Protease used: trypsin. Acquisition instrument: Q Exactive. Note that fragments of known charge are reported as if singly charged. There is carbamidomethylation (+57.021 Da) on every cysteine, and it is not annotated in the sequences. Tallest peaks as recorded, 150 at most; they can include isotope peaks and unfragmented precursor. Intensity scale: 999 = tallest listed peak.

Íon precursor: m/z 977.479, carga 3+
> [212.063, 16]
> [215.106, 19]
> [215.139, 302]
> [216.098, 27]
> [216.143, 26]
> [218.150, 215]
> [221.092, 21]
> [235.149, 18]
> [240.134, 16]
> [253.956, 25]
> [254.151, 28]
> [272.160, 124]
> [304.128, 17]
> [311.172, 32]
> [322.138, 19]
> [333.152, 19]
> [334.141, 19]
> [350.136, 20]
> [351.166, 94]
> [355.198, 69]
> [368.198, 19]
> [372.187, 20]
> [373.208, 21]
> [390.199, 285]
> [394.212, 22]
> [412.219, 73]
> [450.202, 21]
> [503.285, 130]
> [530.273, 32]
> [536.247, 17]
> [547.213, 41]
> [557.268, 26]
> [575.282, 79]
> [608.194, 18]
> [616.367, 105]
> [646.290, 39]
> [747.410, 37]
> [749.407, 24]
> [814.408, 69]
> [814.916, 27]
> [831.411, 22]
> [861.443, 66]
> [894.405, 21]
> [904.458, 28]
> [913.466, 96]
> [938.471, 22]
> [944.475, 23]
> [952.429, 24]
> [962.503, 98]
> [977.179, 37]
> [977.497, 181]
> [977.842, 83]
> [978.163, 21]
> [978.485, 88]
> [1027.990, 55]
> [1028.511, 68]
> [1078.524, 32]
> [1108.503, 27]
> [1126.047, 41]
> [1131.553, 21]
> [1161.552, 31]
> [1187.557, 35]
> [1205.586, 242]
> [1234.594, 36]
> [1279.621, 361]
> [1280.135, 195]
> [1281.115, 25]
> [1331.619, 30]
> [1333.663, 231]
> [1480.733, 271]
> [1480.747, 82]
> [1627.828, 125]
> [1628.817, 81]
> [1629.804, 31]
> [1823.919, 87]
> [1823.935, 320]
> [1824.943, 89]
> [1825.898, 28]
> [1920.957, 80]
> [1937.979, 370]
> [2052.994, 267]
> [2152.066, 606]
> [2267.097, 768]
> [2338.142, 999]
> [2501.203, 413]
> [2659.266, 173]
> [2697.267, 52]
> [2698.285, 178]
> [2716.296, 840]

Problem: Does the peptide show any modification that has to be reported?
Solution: No.

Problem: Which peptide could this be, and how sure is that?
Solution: {"TLGTGYADVDNPVFFKENTNMLLGDAK": "very high"}

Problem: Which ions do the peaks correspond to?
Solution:
- 215.139: b2
- 216.098: int(NT)
- 216.143: b2 M+1
- 218.150: y2
- 221.092: int(GY)
- 254.151: b3-H2O
- 272.160: b3
- 304.128: int(TGY-H2O)
- 311.172: int(NPV)
- 322.138: int(TGY)
- 350.136: int(YAD)
- 355.198: b4-H2O
- 372.187: y4-H2O
- 373.208: b4
- 390.199: y4
- 394.212: int(VFF)
- 412.219: b5-H2O
- 503.285: y5
- 575.282: b6-H2O
- 616.367: y6
- 747.410: y7
- 814.408: y14++
- 814.916: y14++ M+1
- 861.443: y8
- 962.503: y9
- 1205.586: y11
- 1279.621: y23++
- 1333.663: y12
- 1480.747: y13
- 1627.828: y14
- 1823.935: y16
- 1824.943: y16 M+1
- 1920.957: y17-NH3
- 1937.979: y17
- 2052.994: y18
- 2152.066: y19
- 2267.097: y20
- 2338.142: y21
- 2501.203: y22
- 2659.266: y24
- 2698.285: y25-H2O
- 2716.296: y25

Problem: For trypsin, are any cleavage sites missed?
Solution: missed=1; after K16.

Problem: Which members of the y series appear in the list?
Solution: y2, y4, y5, y6, y7, y8, y9, y11, y12, y13, y14, y16, y17, y18, y19, y20, y21, y22, y23, y24 and y25.

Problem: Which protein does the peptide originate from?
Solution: NAD(P) transhydrogenase, mitochondrial (NEMVEDRAFT_v1g211039, A7SEI9), residues 962 to 988; the same sequence is also encoded elsewhere (other genes: 1).